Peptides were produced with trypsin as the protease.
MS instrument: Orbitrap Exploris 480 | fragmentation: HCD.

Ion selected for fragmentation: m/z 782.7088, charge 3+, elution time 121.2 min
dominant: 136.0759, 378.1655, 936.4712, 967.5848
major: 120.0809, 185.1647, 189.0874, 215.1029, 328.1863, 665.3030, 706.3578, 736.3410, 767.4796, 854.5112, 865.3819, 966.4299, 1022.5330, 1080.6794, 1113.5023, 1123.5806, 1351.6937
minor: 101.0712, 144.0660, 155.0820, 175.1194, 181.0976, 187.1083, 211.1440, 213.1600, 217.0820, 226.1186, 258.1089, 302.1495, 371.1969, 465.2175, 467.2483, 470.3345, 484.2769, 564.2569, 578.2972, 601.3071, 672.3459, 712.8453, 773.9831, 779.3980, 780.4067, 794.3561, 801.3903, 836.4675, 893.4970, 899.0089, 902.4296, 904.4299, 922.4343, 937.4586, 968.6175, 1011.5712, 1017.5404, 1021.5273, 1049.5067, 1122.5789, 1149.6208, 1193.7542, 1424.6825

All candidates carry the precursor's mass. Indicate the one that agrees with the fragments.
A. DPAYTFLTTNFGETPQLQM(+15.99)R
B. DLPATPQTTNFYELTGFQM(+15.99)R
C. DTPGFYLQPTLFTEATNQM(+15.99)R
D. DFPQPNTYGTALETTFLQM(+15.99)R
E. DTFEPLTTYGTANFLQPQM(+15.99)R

DTPGFYLQPTLFTEATNQM(+15.99)R, choice C.

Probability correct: 99%
Identified fragments:
* 136.0759 = imm(Y)
* 378.1655 = internal FTE
* 120.0809 = imm(F)
* 706.3578 = internal PGFYLQ
* 736.3410 = y6
* 665.3030 = y5
* 966.4299 = y8
* 865.3819 = y7
* 189.0874 = a2
* 1113.5023 = y9
* 672.3459 = y6-CH4SO
* 217.0820 = b2
* 564.2569 = y4
* 175.1194 = y1
* 578.2972 = internal PGFYL
* 101.0712 = imm(Q)
* 1424.6825 = y12
* 902.4296 = y8-CH4SO
* 801.3903 = y7-CH4SO
* 302.1495 = internal PGF
* 601.3071 = y5-CH4SO
* 712.8453 = y12^2
* 1049.5067 = y9-CH4SO
* 922.4343 = b8